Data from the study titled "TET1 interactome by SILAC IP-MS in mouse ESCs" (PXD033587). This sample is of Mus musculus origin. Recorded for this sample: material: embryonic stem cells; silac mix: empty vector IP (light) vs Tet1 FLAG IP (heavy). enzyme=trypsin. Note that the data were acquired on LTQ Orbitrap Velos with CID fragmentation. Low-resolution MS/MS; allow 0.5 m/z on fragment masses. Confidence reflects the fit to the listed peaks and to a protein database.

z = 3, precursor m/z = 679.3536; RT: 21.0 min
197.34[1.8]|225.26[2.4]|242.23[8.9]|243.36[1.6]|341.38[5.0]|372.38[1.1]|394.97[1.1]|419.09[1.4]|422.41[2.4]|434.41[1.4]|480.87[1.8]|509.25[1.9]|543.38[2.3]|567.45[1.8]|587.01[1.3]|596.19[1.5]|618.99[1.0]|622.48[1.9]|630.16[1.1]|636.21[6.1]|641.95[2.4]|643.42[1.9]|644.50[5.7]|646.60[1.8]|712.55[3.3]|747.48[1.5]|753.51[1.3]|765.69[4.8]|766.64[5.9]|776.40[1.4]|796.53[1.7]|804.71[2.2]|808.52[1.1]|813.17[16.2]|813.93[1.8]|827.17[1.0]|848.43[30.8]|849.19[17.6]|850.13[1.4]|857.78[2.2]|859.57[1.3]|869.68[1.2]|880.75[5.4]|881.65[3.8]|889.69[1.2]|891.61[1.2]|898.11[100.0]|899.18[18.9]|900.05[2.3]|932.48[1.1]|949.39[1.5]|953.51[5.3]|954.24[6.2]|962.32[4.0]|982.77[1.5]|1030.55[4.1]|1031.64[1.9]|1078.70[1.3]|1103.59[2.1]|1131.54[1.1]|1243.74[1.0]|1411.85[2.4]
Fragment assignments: b2-NH3+ at 225.26, b2+ at 242.23, b3+ at 341.38, y17+++ at 641.95, y7+ at 765.69, y14++ at 813.17, y15++ at 848.43, b8+ at 857.78, y8+ at 880.75, y8+ 13C at 881.65, y16++ at 898.11, y17++ at 962.32
Suggested sequence: LQVASDENYK(+8.01)DPTNLQGK(+8.01)
Confidence: almost certain, 99%
Mods: a heavy SILAC label on K10 and a heavy SILAC label on K18; Elemental formula: C74[13C]12H138N20[15N]4O32; Share of listed intensity explained: 58%; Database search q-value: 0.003; Source protein: Spectrin alpha chain, non-erythrocytic 1 (Sptan1, P16546); Residues the ladder does not order: S5-N8, Y9-K10, P12-K18